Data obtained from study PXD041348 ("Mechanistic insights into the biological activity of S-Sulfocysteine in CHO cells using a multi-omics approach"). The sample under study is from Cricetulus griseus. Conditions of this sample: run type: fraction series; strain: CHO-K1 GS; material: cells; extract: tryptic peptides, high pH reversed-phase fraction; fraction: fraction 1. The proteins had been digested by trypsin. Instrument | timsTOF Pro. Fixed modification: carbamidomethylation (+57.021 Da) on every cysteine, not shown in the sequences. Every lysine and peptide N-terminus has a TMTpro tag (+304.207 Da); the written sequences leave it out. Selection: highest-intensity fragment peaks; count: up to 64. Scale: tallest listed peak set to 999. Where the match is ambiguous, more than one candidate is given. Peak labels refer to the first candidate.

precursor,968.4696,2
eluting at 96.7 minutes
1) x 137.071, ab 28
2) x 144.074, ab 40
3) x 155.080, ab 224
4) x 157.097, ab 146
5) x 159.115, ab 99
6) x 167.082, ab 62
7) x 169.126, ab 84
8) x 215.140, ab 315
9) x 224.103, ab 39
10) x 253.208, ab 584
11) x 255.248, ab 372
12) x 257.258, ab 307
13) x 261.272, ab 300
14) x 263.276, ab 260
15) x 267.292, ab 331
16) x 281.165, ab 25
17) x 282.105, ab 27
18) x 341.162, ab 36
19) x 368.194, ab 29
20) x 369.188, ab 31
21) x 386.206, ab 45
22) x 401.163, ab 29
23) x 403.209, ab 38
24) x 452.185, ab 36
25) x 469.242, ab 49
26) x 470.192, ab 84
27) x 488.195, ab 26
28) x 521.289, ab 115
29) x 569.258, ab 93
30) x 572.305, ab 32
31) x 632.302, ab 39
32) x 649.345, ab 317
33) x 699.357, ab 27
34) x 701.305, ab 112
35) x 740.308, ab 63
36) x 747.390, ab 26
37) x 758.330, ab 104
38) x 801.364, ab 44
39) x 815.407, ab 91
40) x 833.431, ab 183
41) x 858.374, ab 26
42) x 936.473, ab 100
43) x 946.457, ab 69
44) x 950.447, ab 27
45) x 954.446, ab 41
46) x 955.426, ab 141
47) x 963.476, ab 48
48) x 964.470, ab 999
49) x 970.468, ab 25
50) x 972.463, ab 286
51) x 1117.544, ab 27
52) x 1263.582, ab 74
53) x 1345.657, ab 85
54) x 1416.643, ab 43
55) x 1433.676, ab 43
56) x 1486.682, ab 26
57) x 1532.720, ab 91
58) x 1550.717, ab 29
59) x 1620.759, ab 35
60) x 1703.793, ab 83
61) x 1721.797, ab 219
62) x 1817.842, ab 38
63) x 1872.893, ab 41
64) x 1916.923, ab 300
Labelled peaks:
mz,ion
215.140,y2 +PV
386.206,y4 +NG
572.305,y6 +SV
972.463,y10
521.289,b2 +TD
649.345,b3 +Q
833.431,b5 +PS
964.470,b6 +M
1263.582,b9 +PSD
1550.717,b12 +TSV
1721.797,b14 +NG
368.194,y4-18
858.374,y9-17
954.446,y10-18
955.426,y10-17
946.457,b6-18
1532.720,b12-18
1703.793,b14-18
936.473,a6
155.080,internal GP
488.195,internal PSDTS
Peptide call: TDQPSMPSDTSVNGPV [confident]
Modified residues: only the fixed ones
From protein: Protein phosphatase 6, regulatory subunit 3 (Ppp6r3, G3I5B3)
Species: Cricetulus griseus
Observed mass: 1934.925 Da